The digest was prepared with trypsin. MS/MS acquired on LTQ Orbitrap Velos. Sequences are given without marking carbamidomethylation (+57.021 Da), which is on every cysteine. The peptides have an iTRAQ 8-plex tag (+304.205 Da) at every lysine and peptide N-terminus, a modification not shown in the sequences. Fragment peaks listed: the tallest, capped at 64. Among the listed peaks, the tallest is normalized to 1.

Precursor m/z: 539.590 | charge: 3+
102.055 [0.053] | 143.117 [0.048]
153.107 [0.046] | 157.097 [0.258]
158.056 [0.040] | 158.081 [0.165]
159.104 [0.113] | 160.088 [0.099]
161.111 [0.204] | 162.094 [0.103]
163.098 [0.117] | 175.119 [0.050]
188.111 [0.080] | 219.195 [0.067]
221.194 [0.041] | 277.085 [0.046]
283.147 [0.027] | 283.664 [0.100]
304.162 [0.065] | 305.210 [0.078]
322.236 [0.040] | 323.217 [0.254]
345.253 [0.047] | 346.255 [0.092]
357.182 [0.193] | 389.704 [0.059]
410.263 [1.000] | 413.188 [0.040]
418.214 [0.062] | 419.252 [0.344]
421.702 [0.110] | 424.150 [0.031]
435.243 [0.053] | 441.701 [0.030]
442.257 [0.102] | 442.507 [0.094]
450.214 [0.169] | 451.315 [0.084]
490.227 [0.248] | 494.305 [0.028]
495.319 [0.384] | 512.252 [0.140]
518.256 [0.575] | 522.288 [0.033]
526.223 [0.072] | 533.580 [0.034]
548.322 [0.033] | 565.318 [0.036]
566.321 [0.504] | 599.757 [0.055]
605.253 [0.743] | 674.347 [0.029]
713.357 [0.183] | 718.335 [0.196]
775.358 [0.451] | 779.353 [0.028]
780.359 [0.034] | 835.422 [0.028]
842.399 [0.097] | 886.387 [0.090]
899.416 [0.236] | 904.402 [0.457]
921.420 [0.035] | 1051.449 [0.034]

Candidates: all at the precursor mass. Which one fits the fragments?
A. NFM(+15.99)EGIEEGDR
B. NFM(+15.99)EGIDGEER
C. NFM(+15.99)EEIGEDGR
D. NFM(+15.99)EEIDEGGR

Option B. b and y ions matched to peaks: 13 for A, 15 for B, 10 for C and 10 for D.

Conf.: 99%
Matched peaks: y5 605.253, prec-CH4SO 3+ 518.256, b2 566.321, y8 904.402, y7 775.358, b1 419.252, y4 490.227, b5 899.416, y6 718.335, b3 713.357, b4 842.399, y8-H2O 886.387, intact tag 305.210, y9 2+ 526.223, y2 304.162, y10 2+ 599.757, Imm-E 102.055, y1 175.119, internal-M(+15.99)E 277.085, prec-H2O 3+ 533.580, y9 1051.449, b2-H2O 548.322, b5-CH4SO 835.422